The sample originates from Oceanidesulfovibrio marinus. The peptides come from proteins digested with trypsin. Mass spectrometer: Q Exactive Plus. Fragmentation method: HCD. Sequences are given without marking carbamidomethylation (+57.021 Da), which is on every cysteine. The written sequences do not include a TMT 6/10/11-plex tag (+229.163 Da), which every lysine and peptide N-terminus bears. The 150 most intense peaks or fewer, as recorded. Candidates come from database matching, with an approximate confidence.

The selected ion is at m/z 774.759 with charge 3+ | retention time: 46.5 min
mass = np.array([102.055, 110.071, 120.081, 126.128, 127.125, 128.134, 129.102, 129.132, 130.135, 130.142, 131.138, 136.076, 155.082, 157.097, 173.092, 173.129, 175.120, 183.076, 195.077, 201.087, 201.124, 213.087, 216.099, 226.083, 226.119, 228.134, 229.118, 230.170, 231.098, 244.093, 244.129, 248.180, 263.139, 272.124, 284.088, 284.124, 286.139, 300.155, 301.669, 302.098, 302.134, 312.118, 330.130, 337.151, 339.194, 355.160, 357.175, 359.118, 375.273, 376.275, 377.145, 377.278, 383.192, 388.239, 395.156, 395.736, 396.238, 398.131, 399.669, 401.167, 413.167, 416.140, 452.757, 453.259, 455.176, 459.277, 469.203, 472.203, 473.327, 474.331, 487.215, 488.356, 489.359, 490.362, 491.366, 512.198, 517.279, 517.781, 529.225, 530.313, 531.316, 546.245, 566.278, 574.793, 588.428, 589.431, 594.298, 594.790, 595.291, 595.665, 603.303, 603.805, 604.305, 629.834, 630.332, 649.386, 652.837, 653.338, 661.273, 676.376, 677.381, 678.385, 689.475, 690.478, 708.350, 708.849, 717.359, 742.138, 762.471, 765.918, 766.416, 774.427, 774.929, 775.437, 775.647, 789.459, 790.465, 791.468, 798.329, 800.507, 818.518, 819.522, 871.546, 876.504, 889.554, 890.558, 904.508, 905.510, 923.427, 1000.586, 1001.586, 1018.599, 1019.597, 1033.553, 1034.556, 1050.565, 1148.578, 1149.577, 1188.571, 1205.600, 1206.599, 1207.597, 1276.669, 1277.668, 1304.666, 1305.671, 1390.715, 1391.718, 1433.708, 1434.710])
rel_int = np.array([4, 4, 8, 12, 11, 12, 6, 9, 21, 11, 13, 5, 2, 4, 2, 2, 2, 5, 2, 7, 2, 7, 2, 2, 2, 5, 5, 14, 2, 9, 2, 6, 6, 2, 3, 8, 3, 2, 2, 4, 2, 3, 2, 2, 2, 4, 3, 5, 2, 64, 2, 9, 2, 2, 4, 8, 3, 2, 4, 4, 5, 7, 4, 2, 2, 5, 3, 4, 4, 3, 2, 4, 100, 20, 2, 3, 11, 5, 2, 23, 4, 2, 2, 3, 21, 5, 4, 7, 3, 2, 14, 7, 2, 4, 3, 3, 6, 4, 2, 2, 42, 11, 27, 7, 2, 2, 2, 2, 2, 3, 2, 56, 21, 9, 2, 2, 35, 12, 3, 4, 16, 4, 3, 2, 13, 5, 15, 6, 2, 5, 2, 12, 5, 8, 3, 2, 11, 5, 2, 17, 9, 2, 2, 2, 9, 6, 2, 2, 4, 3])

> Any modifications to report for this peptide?
Yes, report deamidation on N9.

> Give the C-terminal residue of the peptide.
Lysine, written K.

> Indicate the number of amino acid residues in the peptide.
Peptide length = 18 residues.

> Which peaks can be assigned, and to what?
y1 = 376.275 | y2 = 489.359 | y3 = 588.428 | y4 = 689.475 | y5 = 818.518 | y6 = 889.554 | y7 = 1018.599 | b2 = 388.239 | b3 = 459.277 | b4 = 530.313 | b5 = 677.381 | b6 = 790.465 | b7 = 904.508 | b8 = 1033.553 | b9 = 1148.578 | b10 = 1205.600 | b11 = 1304.666 | b12 = 1433.708 | y5-18 = 800.507 | y6-18 = 871.546 | y7-18 = 1000.586 | b10-17 = 1188.571 | a5 = 649.386 | a6 = 762.471 | a11 = 1276.669 | int(GV-28) = 129.102 | int(TA-18) = 155.082 | int(GV) = 157.097 | int(TA) = 173.092 | int(TV-28) = 173.129 | int(EA-18) = 183.076 | int(EA) = 201.087 | int(TV) = 201.124 | int(ET-18) = 213.087 | int(NE-28) = 216.099 | int(NE-18) = 226.083 | int(TAA-18) = 226.119 | int(LN) = 228.134 | int(VE) = 229.118 | int(ET) = 231.098 | int(NE) = 244.093 | int(TAA) = 244.129 | int(N[Deamidated]GV) = 272.124 | int(EN[Deamidated]G-18) = 284.088 | int(AET-18) = 284.124 | int(GVE) = 286.139 | int(VEA) = 300.155 | int(EN[Deamidated]G) = 302.098 | int(AET) = 302.134 | int(EAE-18) = 312.118 | int(EAE) = 330.130 | int(LNE) = 357.175 | int(NEN[Deamidated]) = 359.118 | int(EN[Deamidated]GV) = 401.167 | int(NEN[Deamidated]G) = 416.140 | int(LNEN[Deamidated]) = 472.203 | immonium E = 102.055 | immonium F = 120.081 | cleaved tag = 230.170 | tag reporter = 126.128 | tag reporter = 127.125 | tag reporter = 128.134 | tag reporter = 129.132 | tag reporter = 130.135 | tag reporter = 130.142 | tag reporter = 131.138 | y1 iso1 = 377.278 | y2 iso1 = 490.362 | y2 iso2 = 491.366 | b4 iso1 = 531.316 | y3 iso1 = 589.431 | b5 iso1 = 678.385 | y4 iso1 = 690.478 | b6 iso1 = 791.468 | y5 iso1 = 819.522 | y6 iso1 = 890.558 | b7 iso1 = 905.510 | y7-18 iso1 = 1001.586 | y7 iso1 = 1019.597 | b8 iso1 = 1034.556 | b9 iso1 = 1149.577 | b10 iso1 = 1206.599 | b10 iso2 = 1207.597 | a11 iso1 = 1277.668 | b11 iso1 = 1305.671 | b12 iso1 = 1434.710

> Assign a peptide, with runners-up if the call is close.
1) GTAAFLNEN[Deamidated]GVEAETVLK, probability 99%

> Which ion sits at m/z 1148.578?
The m/z 1148.578 peak is b9, meaning the first 9 residues (GTAAFLNEN), charge 1+.

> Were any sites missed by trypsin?
No, none.